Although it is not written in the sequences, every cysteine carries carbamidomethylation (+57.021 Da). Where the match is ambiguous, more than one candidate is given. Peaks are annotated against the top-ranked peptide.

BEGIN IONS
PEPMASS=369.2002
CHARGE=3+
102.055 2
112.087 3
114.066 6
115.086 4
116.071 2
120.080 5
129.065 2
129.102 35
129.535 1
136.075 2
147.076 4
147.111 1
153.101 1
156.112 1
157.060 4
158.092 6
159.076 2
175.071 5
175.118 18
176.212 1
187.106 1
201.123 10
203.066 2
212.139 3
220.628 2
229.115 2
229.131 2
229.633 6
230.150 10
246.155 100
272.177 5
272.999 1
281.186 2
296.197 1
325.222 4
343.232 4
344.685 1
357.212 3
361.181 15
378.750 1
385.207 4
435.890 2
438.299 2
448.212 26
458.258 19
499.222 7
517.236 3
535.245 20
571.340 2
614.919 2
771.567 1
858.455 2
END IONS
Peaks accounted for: 175.118 is y1 +R | 246.155 is y2 +A | 361.181 is y3 +D | 448.212 is y4 +S | 535.245 is y5 +S | 230.150 is b2 +TK | 343.232 is b3 +L | 458.258 is b4 +D | 229.633 is b4^2 | 571.340 is b5 +I | 158.092 is y1-NH3 | 229.131 is y2-NH3 | 517.236 is y5-H2O | 212.139 is b2-H2O | 325.222 is b3-H2O | 220.628 is b4-H2O^2 | 147.076 is int(SS-CO) | 157.060 is int(SS-H2O) | 175.071 is int(SS) | 201.123 is int(IS) | 203.066 is int(SD) | 229.115 is int(LD) | 357.212 is int(KLD) | 112.087 is Imm-R-NH3
What it could be:
#1 TKLDISSDAR | 0.99
Mods: none
Formula: C45H80N14O18
Mass error: +1.1 ppm
Cleavages seen: 8 of 9
Source protein: non-chaperonin molecular chaperone ATPase (DASC09_016830, A0AAV5QHV0)
Neutral mass: 1104.579 Da
Order taken from the database: T1-K2

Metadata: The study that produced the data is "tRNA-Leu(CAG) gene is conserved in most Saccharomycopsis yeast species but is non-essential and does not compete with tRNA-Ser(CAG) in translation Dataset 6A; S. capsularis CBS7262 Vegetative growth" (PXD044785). Biological source: Saccharomycopsis capsularis. Recorded for this sample: strain: CBS7262; material: cells; time: vegetative growth, 3 days; medium: YPD agar. Cleavage enzyme: trypsin. Tandem mass spectra were obtained on Q Exactive. Multiply charged fragments may be listed at their singly charged m/z, since the data were charge-deconvoluted.